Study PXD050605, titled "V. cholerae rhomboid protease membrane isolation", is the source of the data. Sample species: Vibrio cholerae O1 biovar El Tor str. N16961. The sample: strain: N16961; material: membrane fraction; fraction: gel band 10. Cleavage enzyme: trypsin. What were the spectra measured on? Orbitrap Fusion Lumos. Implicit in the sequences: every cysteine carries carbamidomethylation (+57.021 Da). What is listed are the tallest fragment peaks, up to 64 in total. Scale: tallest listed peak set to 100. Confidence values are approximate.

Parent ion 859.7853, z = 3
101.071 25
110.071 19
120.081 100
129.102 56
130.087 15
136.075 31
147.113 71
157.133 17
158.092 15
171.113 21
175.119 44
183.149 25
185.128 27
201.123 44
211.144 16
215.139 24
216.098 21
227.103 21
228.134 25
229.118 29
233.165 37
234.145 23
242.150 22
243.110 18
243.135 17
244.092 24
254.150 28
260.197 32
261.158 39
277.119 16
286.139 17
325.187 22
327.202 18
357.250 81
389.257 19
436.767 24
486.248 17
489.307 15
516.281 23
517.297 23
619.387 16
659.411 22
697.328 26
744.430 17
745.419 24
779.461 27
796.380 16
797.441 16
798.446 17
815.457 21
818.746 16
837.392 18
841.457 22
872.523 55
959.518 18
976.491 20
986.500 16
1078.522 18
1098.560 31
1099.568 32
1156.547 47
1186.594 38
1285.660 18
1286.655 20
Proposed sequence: FLTQPYHVAEVFTGDPGVYVPLK
Match probability: 90%
Runners-up: none found
Modified residues: none | Formula: C124H181N27O33 | Calculated mass: 2576.3315 Da | Precursor mass error: +1.0 ppm | Matched intensity: 46% | Bond coverage: 9 of 22 | Source protein: ATP synthase subunit beta (atpD, Q9KNH5) | Residues: 407-429 | Observed mass: 2576.334 Da
Matched peaks: 120.081 (immonium F) | 357.250 (y3) | 147.113 (y1) | 129.102 (y1-H2O) | 872.523 (y8) | 261.158 (b2) | 1186.594 (b10) | 233.165 (a2) | 260.197 (y2) | 1099.568 (y20-H2O++) | 136.075 (immonium Y) | 254.150 (int PGV) | 697.328 (int PYHVAE) | 101.071 (immonium Q) | 436.767 (y8++) | 516.281 (int PGVYV) | 1286.655 (b11 isotope) | 110.071 (immonium H) | 1285.660 (b11) | 986.500 (b8) | 619.387 (y5) | 130.087 (y1-NH3)